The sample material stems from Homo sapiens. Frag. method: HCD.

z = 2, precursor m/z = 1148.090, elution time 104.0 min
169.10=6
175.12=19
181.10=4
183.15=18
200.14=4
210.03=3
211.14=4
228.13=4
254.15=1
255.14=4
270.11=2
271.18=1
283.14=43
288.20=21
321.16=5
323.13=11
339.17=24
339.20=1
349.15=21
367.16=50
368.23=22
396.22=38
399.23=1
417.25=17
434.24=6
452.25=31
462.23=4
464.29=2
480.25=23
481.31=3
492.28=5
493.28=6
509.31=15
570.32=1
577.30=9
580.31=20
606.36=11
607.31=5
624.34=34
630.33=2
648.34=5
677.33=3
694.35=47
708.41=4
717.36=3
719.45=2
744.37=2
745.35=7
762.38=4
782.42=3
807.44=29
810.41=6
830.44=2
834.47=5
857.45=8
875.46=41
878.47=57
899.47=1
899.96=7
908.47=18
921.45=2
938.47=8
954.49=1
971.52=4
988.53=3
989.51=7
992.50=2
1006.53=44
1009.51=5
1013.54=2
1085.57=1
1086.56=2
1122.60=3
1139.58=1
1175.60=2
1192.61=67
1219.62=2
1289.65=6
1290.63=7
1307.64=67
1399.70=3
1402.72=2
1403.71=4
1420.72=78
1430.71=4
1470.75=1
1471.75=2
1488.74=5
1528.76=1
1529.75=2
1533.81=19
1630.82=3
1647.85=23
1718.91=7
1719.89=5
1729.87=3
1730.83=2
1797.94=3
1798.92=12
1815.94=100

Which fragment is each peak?
ion	m/z
y1	175.12
y2	288.20
y3	417.25
y4	580.31
y5	694.35
y6	807.44
y7	878.47
y8	1006.53
y9	1192.61
y10	1307.64
y11	1420.72
y12	1533.81
y13	1647.85
y15	1815.94
y15++	908.47
y17++	1013.54
b3	270.11
b4	367.16
b5	480.25
b6	577.30
b7	648.34
b8	762.38
b9	875.46
b12	1289.65
b14	1488.74
y2-NH3	271.18
y3-H2O	399.23
y5-NH3	677.33
y8-NH3	989.51
y11-H2O	1402.72
y11-NH3	1403.71
y13-NH3	1630.82
y15-H2O	1797.94
y15-NH3	1798.92
y15-H2O++	899.47
y15-NH3++	899.96
b4-H2O	349.15
b5-H2O	462.23
b7-H2O	630.33
b8-H2O	744.37
b8-NH3	745.35
b9-H2O	857.45
b10-NH3	971.52
b11-H2O	1085.57
b13-H2O	1399.70
b14-H2O	1470.75
a4	339.17
a5	452.25
precursor-NH3++	1139.58
PA internal	169.10
PL-CO internal	183.15
NI-CO internal	200.14
PL internal	211.14
NI internal	228.13
PAN internal	283.14
LPAN internal	396.22
PLPAN internal	493.28
PANIL internal	509.31
PLPANI internal	606.36
PANILD internal	624.34
b14-H2O 13C	1471.75

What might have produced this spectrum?
(pyro)-QGTPLPANILDWQALNYEIR (99%)

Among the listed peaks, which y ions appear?
y1, y2, y3, y4, y5, y6, y7, y8, y9, y10, y11, y12, y13, y15 and y17.